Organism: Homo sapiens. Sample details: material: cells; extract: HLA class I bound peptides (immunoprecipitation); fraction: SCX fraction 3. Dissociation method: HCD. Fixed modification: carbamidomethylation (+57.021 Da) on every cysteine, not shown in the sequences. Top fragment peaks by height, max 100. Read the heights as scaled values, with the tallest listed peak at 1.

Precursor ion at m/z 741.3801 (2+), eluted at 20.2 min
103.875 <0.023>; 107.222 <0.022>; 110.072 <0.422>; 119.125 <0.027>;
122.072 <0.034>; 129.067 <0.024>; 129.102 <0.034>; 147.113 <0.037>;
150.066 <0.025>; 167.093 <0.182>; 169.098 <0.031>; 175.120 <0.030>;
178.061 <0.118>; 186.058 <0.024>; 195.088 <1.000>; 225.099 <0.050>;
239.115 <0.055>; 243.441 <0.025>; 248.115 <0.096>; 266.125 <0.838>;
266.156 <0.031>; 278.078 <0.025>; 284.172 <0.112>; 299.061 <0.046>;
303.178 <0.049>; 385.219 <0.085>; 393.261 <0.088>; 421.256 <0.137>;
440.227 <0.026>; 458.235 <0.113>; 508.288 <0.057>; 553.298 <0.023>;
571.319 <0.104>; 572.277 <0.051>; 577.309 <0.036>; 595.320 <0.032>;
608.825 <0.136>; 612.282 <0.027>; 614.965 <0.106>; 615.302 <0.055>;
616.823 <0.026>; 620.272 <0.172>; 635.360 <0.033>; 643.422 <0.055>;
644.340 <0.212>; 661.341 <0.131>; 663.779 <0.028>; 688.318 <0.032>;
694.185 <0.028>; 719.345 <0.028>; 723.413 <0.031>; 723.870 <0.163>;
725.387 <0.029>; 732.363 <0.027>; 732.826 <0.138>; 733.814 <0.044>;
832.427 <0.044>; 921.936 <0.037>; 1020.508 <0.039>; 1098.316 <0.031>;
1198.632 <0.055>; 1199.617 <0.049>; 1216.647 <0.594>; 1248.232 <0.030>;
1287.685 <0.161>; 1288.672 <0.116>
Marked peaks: y1 +K = 147.113 | y2 +H = 284.172 | y3 +T = 385.219 | y5 +HI = 635.360 | y8 +EQQ = 1020.508 | y10 +PV = 1216.647 | y10²⁺ = 608.825 | y11 +A = 1287.685 | y11²⁺ = 644.340 | b2 +GH = 195.088 | b3 +A = 266.125 | b7 = 719.345 | y1-H2O = 129.102 | y10-H2O = 1198.632 | y10-NH3 = 1199.617 | b3-H2O = 248.115 | a2 = 167.093 | int(AP) = 169.098 | int(TH) = 239.115 | immonium H = 110.072
Shortlist:
1. GHAPVEQQHITHK 99%
PTMs: none
Monoisotopic mass: 1480.7535 Da
Error: -5.3 ppm
Share of listed intensity explained: 62%
Source protein: VWFA and cache domain-containing protein 1 (CACHD1, Q5VU97)
Organism: Homo sapiens
Precursor neutral mass: 1480.746 Da